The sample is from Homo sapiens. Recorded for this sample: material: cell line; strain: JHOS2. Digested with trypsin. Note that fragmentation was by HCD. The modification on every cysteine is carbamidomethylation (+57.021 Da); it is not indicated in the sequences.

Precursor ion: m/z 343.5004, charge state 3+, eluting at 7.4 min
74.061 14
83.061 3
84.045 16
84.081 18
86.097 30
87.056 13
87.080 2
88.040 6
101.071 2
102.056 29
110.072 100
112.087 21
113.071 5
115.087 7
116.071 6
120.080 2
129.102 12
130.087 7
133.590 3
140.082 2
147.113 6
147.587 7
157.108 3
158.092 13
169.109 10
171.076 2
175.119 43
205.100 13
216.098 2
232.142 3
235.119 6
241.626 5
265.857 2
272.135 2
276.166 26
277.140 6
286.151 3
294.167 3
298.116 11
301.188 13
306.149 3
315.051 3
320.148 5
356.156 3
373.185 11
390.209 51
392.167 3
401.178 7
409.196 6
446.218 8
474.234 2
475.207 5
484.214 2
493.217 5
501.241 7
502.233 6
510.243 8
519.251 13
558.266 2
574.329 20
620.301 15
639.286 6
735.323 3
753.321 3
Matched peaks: 175.12 is y1 +R, 276.17 is y2 +T, 390.21 is y3 +N, 519.25 is y4 +E, 620.30 is y5 +T, 735.32 is y6 +D, 446.22 is y7(2+) +R, 294.17 is b2 +HR, 147.59 is b2(2+), 409.20 is b3 +D, 205.10 is b3(2+), 510.24 is b4 +T, 639.29 is b5 +E, 320.15 is b5(2+), 753.32 is b6 +N, 157.11 is y1-H2O, 158.09 is y1-NH3, 373.19 is y3-NH3, 501.24 is y4-H2O, 277.14 is b2-NH3, 392.17 is b3-NH3, 493.22 is b4-NH3, 216.10 is NT internal, 272.14 is RD internal, 74.06 is immonium T, 84.05 is immonium E-H2O, 87.06 is immonium N, 88.04 is immonium D, 102.06 is immonium E, 110.07 is immonium H, 112.09 is immonium R-NH3
Candidates, best first:
1) HRDTENTR	firm, 99%
Mods: none
Formula: C39H65N17O16
Precursor error: -0.1 ppm
Share of listed intensity explained: 68%
Backbone bonds with an ion: 7 of 7
From protein: E3 ubiquitin-protein ligase ZFP91 (ZFP91, Q96JP5)
Location: 162-169
Precursor neutral mass: 1027.479 Da
Order not shown by the fragments: none